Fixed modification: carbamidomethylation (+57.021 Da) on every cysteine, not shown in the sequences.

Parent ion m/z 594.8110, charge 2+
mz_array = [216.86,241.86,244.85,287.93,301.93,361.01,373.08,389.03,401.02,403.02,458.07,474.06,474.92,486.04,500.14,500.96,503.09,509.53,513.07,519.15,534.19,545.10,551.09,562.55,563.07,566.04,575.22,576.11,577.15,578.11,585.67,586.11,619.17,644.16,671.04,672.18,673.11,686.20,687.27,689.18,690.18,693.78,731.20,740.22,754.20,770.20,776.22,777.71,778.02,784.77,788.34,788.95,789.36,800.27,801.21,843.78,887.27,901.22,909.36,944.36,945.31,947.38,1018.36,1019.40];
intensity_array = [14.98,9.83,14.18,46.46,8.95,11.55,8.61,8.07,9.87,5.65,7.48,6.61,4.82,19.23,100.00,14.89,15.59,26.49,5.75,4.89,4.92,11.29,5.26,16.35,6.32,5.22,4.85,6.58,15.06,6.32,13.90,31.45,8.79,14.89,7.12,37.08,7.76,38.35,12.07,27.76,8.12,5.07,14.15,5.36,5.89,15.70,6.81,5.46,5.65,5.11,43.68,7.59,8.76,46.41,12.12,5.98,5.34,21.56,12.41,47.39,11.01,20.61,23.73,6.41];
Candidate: VAAFNWPDIR
Match probability: 99%
PTMs: none
Formula: C56H81N15O14
Monoisotopic mass: 1187.6087 Da
Mass error: -1.1 ppm
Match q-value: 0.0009
Termini: one end was not made by the enzyme
Matched peaks: 287.93 y2 | 403.02 y3 | 500.14 y4 | 686.20 y5 | 800.27 y6 | 401.02 y6++ | 947.38 y7 | 474.06 y7++ | 1018.36 y8 | 509.53 y8++ | 545.10 y9++ | 241.86 b3 | 389.03 b4 | 503.09 b5 | 689.18 b6 | 901.22 b8 | 486.04 b5-NH3 | 672.18 b6-NH3 | 361.01 a4 | 585.67 precursor-H2O++ | 500.96 y4 isotope | 673.11 b6-NH3 isotope | 687.27 y5 isotope | 690.18 b6 isotope | 801.21 y6 isotope | 1019.40 y8 isotope

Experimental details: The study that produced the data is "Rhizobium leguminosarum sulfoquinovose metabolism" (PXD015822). Taxon: Rhizobium cf. leguminosarum. Recorded for this sample: material: whole cell lysate; treatment: sulfoquinovose. Protein cleavage by trypsin. Run on LTQ Orbitrap Elite, fragmented with CID. Fragments were measured at unit resolution, so match them within 0.5 m/z.